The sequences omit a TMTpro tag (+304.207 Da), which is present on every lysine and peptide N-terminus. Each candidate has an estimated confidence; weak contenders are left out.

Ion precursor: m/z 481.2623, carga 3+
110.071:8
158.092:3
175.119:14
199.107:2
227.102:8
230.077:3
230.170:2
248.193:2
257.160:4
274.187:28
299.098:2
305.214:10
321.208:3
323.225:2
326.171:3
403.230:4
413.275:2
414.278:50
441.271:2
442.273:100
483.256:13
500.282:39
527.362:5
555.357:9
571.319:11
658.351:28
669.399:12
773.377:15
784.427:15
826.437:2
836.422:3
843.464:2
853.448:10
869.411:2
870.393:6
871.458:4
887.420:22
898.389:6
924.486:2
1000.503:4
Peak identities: 175.119 -> y1 +R, 274.187 -> y2 +V, 403.230 -> y3 +E, 500.282 -> y4 +P, 571.319 -> y5 +A, 658.351 -> y6 +S, 773.377 -> y7 +D, 887.420 -> y8 +N, 1000.503 -> y9 +I, 442.273 -> b1 +H, 555.357 -> b2 +I, 669.399 -> b3 +N, 784.427 -> b4 +D, 871.458 -> b5 +S, 158.092 -> y1-17, 257.160 -> y2-17, 483.256 -> y4-17, 869.411 -> y8-18, 870.393 -> y8-17, 853.448 -> b5-18, 924.486 -> b6-18, 414.278 -> a1, 527.362 -> a2, 843.464 -> a5, 199.107 -> int(PE-28), 227.102 -> int(PE), 230.077 -> int(ND), 326.171 -> int(PEV), 110.071 -> H immonium, 305.214 -> tag ion
Best hit: HINDSAPEVR - firm
Modifications: only the fixed ones | Elemental formula: C55[13C]7H101N17[15N]2O20 | Matched intensity: 94% | Protein match: Cytoskeleton-associated protein 5 (Ckap5, A2AGT5)

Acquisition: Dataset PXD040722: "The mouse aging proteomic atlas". Species sampled: Mus musculus. Experimental condition: strain: C57BL/6J; genotype: wild type; mixed in run: ages 6, 15, 24 and 30 months. The proteins were cleaved with trypsin. What were the spectra measured on? Orbitrap Fusion Lumos.